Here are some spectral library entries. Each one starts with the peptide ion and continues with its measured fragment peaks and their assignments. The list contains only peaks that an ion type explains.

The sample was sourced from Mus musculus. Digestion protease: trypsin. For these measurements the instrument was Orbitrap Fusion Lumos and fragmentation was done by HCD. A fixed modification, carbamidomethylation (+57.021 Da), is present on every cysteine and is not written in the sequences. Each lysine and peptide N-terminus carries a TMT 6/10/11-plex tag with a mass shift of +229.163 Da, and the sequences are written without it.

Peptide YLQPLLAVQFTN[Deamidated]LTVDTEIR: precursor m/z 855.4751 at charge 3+
	634.374 1.00 (b3)
	844.511 0.50 (b5)
	1028.632 0.23 (b7)
	957.594 0.20 (b6)
	833.434 0.19 (y7)
	518.292 0.19 (y4)
	946.519 0.17 (y8)
	506.316 0.15 (b2)
	1162.593 0.14 (y10)
	1062.549 0.11 (y9 isotope)
	732.387 0.10 (y6)
	633.318 0.09 (y5)
	1061.545 0.09 (y9)
	288.202 0.08 (y2)
	1310.663 0.08 (y11 isotope)
	816.517 0.07 (a5)
	1128.706 0.06 (b8 isotope)
	393.231 0.06 (b1)
	1127.700 0.06 (b8)
	175.118 0.05 (y1)
	1309.657 0.05 (y11)
	120.080 0.04 (F immonium)
	606.379 0.04 (a3)
	228.133 0.03 (VQ internal)
	731.426 0.03 (b4)
	324.227 0.03 (PLL internal)
	929.601 0.03 (a6)
	271.175 0.03 (y2-17)
Probability correct: 99%

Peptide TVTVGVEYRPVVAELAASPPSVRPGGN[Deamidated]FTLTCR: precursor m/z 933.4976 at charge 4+
	865.987 1.00 (b14(2+) isotope)
	797.396 0.84 (y6)
	915.533 0.79 (b7)
	1249.647 0.67 (y24(2+) isotope)
	865.486 0.66 (b14(2+))
	1123.519 0.64 (y10)
	687.422 0.60 (b5)
	230.169 0.55 (tag ion)
	922.530 0.51 (b15(2+) isotope)
	958.048 0.50 (b16(2+) isotope)
	1037.084 0.47 (b18(2+) isotope)
	331.217 0.45 (b1)
	786.491 0.44 (b6)
	531.332 0.43 (b3)
	957.547 0.38 (b16(2+))
	430.285 0.36 (b2)
	630.401 0.35 (b4)
	922.029 0.35 (b15(2+))
	175.118 0.34 (y1)
	821.902 0.30 (y15-17(2+))
	618.352 0.26 (b9(2+) isotope)
	1249.144 0.24 (y24(2+))
	617.852 0.23 (b9(2+))
	1036.582 0.22 (b18(2+))
Probability correct: 95%